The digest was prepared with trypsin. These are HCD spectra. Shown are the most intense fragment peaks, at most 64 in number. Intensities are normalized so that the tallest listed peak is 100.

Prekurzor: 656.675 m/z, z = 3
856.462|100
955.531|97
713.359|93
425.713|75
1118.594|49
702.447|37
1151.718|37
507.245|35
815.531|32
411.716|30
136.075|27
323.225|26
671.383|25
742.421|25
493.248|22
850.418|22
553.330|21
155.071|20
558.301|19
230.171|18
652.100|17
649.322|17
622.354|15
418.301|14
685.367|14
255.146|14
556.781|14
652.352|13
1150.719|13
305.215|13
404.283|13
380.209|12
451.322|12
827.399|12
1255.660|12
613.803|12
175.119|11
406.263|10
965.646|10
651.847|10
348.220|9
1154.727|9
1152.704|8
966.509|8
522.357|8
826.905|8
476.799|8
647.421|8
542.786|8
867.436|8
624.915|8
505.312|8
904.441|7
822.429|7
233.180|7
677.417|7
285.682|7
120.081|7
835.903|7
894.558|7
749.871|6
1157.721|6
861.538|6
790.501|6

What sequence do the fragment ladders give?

The precursor sits at m/z 656.675 with charge 3+, so the neutral mass is 1967.003 Da.

y ladder (C-terminus first), start = water + proton (19.018):
y1 175.119: +156.101 = R
y? 558.301: +383.182 = an unassigned stretch
y? 671.383: +113.082 = L/I
y? 742.421: +71.038 = A
y? 856.462: +114.041 = N
y? 955.531: +99.069 = V
y? 1118.594: +163.063 = Y
y? 1255.660: +137.066 = H
Step from the final y ion to the whole peptide (MH+): 712.35 = an unassigned stretch

b-ion series, N-terminus onward, starting at 1.007 (a proton):
b1 406.263: +405.256 = T with the terminal +304.21
b2 553.330: +147.067 = F
b3 713.359: +160.029 = C(+57.02)
b4 850.418: +137.059 = H

Reading, N- to C-terminus: (+304.21)-TFC(+57.02)HYVNAL[383.182 Da]R (unresolved stretches are given as masses). L is written for L/I.

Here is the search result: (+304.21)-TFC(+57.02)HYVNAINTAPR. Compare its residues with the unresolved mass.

383.182: NTAP, 383.180 by calculation
Peptide mass: 1967.001 Da (calculated).

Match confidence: 0.99
What each peak is: 175.119 is y1, 558.301 is y5, 671.383 is y6, 742.421 is y7, 856.462 is y8, 955.531 is y9, 1118.594 is y10, 1255.660 is y11, 406.263 is b1, 553.330 is b2, 713.359 is b3, 850.418 is b4, 425.713 is b4++, 507.245 is b5++, 556.781 is b6++, 613.803 is b7++, 649.322 is b8++, 255.146 is y2-NH3, 685.367 is a3, 822.429 is a4, 120.081 is Imm-F, 136.075 is Imm-Y, 305.215 is cleaved tag